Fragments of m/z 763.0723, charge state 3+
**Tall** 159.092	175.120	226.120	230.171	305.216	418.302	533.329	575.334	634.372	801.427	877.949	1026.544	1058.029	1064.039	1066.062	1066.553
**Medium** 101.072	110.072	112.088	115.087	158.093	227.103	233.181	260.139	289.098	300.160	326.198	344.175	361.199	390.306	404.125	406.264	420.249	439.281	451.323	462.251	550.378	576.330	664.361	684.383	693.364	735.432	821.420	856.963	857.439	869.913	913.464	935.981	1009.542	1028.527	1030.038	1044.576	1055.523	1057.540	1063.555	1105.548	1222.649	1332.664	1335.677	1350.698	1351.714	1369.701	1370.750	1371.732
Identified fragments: 101.072 imm(Q) | 112.088 imm(R-NH3) | 158.093 y1-NH3+ | 159.092 imm(W) | 175.120 y1+ | 305.216 cleaved tag | 344.175 y2-NH3+ | 361.199 y2+ | 390.306 a1+ | 404.125 int DC(+57.02)Q | 418.302 b1+ | 462.251 y3+ | 533.329 b2+ | 575.334 y4+ | 693.364 b3+ | 801.427 y6+ | 821.420 b4+ | 877.949 y14++ | 1026.544 y8+ | 1222.649 y10-NH3+ | 1350.698 y11-NH3+
Match: (+304.21)-LDC(+57.02)QVQGRPQPEITWR
Assignment confidence: very strong, 99%
Modifications: a TMTpro tag on the N-terminus and carbamidomethylation on C3
Theoretical neutral mass: 2286.1864 Da
Error: +3.8 ppm
Share of listed intensity explained: 43%
Bonds covered: 10 of 15
Order not shown by the fragments: V5-R8, P9-Q10, P11-E12

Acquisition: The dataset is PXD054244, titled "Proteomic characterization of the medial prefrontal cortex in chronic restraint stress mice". The sample originates from Mus musculus. Conditions of this sample: material: medial prefrontal cortex. The proteins were cleaved with trypsin. Source instrument: Orbitrap Fusion Lumos.